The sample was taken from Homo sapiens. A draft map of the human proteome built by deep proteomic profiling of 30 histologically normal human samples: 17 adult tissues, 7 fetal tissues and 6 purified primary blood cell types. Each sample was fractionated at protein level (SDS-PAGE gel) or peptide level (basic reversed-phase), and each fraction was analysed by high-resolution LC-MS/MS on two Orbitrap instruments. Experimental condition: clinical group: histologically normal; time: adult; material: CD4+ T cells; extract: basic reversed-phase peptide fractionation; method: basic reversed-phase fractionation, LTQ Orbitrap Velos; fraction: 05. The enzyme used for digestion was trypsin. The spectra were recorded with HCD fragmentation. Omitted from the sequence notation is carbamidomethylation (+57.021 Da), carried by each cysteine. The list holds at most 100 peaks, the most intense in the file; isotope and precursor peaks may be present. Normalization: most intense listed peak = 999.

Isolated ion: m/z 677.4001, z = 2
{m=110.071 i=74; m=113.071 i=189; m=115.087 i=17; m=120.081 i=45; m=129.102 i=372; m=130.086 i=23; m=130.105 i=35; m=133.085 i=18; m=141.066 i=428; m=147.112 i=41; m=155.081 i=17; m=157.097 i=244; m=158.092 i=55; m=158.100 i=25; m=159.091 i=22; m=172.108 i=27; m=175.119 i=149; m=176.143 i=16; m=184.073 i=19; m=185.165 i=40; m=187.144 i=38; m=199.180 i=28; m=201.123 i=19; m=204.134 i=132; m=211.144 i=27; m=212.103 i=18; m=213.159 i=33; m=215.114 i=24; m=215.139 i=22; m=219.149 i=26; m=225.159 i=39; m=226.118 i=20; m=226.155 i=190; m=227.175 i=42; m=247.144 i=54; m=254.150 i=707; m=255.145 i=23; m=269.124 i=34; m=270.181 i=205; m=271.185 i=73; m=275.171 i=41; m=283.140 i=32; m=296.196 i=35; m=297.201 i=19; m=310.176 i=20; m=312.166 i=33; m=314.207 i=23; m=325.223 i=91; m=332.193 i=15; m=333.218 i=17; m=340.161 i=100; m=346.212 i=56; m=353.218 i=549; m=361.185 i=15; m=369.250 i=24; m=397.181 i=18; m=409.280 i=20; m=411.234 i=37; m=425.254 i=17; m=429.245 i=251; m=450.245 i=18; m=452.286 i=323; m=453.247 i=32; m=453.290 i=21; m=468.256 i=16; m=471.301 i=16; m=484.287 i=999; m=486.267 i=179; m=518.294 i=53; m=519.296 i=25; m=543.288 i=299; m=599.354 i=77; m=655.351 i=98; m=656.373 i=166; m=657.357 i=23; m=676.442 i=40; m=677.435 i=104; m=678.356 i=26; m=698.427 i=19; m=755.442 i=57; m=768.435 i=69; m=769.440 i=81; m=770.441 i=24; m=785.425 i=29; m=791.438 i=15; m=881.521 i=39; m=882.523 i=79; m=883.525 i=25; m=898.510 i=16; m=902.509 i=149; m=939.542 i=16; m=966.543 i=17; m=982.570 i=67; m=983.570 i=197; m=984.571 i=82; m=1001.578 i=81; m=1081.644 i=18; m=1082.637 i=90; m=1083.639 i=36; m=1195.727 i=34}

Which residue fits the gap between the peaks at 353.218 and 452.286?
The gap equals 99.068 and corresponds to valine (V), which has a residue mass of 99.068.

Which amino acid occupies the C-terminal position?
K, lysine.

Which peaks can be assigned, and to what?
y(1) +K	147.112
y(2) +G	204.134
y(3) +A	275.171
y(4) +G	332.193
y(5) +P	429.245
y(6) +G	486.267
y(7) +G	543.288
y(8) +L	656.373
y(9) +V	755.442
y(10) +F	902.509
y(11) +V	1001.578
b(1) +[+43.0058]-P	141.066
b(2) +L	254.150
b(3) +V	353.218
b(4) +V	452.286
b(5) +F	599.354
b(6) +V	698.427
y(1)-18	129.102
y(1)-17	130.086
a(1)	113.071
a(2)	226.155
a(3)	325.223
int(GP)	155.081
int(LV-28)	185.165
int(GGP)	212.103
int(LV)	213.159
int(VF-28)	219.149
int(PGA)	226.118
int(VF)	247.144
int(GGPG)	269.124
int(VLG)	270.181
int(GPGA)	283.140
int(VVF)	346.212
imm(F)	120.081
y(1)-18 isotope	130.105
int(VLG) isotope	271.185
b(4) isotope	453.290

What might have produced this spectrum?
[+43.0058]-PLVVFVLGGPGAGK (confidence 99%)

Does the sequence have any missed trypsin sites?
Zero.